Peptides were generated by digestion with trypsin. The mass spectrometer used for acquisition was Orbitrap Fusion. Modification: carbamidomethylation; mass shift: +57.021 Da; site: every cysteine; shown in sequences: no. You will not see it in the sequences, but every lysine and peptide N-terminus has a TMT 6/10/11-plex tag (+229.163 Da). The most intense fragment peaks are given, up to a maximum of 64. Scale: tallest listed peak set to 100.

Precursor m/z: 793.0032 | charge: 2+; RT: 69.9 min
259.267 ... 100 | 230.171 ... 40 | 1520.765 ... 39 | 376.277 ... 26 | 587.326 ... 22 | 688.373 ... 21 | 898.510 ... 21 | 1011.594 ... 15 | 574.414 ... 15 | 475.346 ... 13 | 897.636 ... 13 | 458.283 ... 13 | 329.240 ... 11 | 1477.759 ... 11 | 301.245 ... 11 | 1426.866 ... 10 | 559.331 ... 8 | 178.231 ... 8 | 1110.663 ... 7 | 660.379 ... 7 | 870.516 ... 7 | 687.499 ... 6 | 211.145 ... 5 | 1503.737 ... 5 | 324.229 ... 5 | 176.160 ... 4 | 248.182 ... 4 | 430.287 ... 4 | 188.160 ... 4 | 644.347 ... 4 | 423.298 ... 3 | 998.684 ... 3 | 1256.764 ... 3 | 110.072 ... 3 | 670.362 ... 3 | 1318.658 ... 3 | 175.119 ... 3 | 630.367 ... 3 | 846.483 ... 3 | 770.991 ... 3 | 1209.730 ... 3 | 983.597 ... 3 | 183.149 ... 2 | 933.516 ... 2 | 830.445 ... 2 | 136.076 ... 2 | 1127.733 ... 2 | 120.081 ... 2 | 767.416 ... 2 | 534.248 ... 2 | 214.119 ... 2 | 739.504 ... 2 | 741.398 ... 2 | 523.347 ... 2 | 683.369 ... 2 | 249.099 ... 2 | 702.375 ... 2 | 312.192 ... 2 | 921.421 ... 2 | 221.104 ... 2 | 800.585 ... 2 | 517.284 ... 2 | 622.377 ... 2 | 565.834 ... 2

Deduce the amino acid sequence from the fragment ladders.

Neutral mass 1583.992 Da (precursor m/z 793.0032, 2+).

y ladder, starting at 19.018 for water plus a proton, read from the C-terminus:
y1 376.277: +357.259 = K(+229.16)
y2 475.346: +99.069 = V
y3 574.414: +99.068 = V
y4 687.499: +113.085 = L/I
y5 800.585: +113.086 = L/I
y6 897.636: +97.051 = P
y7 998.684: +101.048 = T
y8 1127.733: +129.049 = E
y9 1256.764: +129.031 = E
From the end of the y ladder to the whole peptide (MH+): 328.24 = V with the terminal +229.16

b series read N-terminus first; origin at a proton (1.007):
b1 329.240: +328.233 = V with the terminal +229.16
b2 458.283: +129.043 = E
b3 587.326: +129.043 = E
b4 688.373: +101.047 = T
b6 898.510: +210.137 = a gap that may be L/I + P (this step gives no order)
b7 1011.594: +113.084 = L/I
b8 1110.663: +99.069 = V
b9 1209.730: +99.067 = V
Subtract the last b ion from the whole peptide (MH+, less water): 357.26 = K(+229.16)

The matched sequence, VEETPLIVVK, has a theoretical mass of 1583.990 Da. The masses do not tell L from I, so that choice is not read from the ladders.

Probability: 0.99
Identified fragments: internal PL-CO 183.149 | internal PL 211.145 | tag ion 230.171 | a1 301.245 | internal TPL 312.192 | internal PLI 324.229 | b1 329.240 | y1 376.277 | internal PLIV 423.298 | a2 430.287 | b2 458.283 | y2 475.346 | a3 559.331 | y3 574.414 | b3 587.326 | a4 660.379 | b4-H2O 670.362 | y4 687.499 | b4 688.373 | b5-H2O 767.416 | y5 800.585 | a6 870.516 | y6 897.636 | b6 898.510 | a7 983.597 | y7 998.684 | b7 1011.594 | b8 1110.663 | y8 1127.733 | b9 1209.730 | y9 1256.764